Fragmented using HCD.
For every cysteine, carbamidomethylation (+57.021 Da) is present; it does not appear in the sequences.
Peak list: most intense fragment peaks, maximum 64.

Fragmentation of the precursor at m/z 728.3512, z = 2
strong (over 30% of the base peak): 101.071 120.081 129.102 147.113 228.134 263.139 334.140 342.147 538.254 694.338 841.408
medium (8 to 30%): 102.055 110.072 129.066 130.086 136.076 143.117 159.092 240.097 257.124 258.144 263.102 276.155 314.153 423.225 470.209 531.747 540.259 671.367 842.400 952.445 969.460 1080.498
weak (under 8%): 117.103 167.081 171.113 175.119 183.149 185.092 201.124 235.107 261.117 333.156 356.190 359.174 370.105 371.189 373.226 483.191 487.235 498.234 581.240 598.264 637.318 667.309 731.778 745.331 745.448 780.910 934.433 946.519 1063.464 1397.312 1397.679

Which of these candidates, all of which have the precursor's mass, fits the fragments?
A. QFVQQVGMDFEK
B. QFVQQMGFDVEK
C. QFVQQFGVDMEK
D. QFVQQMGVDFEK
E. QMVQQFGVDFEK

Choice E (QMVQQFGVDFEK). b and y ions with a match: 4 for A, 4 for B, 2 for C, 6 for D and 10 for E.

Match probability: 98%
Peak labels: 101.071 = a1, 102.055 = imm(E), 120.081 = imm(F), 129.102 = y1-H2O, 130.086 = y1-NH3, 147.113 = y1, 228.134 = VQ internal, 235.107 = DF-CO internal, 257.124 = QQ internal, 258.144 = y2-H2O, 263.102 = DF internal, 276.155 = y2, 333.156 = QFG internal, 342.147 = b3-NH3, 356.190 = VQQ internal, 359.174 = b3, 423.225 = y3, 470.209 = b4-NH3, 487.235 = b4, 538.254 = y4, 540.259 = y9-H2O(2+), 598.264 = b5-NH3, 637.318 = y5, 694.338 = y6, 745.331 = b6-NH3, 841.408 = y7, 952.445 = y8-NH3, 969.460 = y8, 1080.498 = y9-NH3